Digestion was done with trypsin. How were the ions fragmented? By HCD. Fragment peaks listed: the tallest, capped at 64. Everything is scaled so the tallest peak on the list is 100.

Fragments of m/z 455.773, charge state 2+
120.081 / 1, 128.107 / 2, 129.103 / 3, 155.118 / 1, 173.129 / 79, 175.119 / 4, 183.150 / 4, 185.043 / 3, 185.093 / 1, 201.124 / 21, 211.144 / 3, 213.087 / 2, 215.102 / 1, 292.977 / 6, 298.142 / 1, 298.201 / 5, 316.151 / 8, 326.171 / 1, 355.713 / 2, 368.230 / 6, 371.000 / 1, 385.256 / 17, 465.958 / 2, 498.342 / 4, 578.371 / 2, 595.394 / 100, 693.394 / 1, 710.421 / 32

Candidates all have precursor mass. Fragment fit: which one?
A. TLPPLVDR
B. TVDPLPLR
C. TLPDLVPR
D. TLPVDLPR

Which one? B, TVDPLPLR. The counts of b and y ions that match are 1 for A, 9 for B, 1 for C and 2 for D.

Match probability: 99%
Peak labels: [(175.119, "y1+ +R"), (385.256, "y3+ +PL"), (498.342, "y4+ +L"), (595.394, "y5+ +P"), (298.201, "y5++"), (710.421, "y6+ +D"), (355.713, "y6++"), (201.124, "b2+ +TV"), (316.151, "b3+ +D"), (368.230, "y3-NH3+"), (578.371, "y5-NH3+"), (693.394, "y6-NH3+"), (298.142, "b3-H2O+"), (173.129, "a2+"), (183.150, "internal-PL-CO"), (185.093, "internal-DP-CO"), (211.144, "internal-PL"), (213.087, "internal-DP"), (215.102, "internal-VD"), (326.171, "internal-DPL")]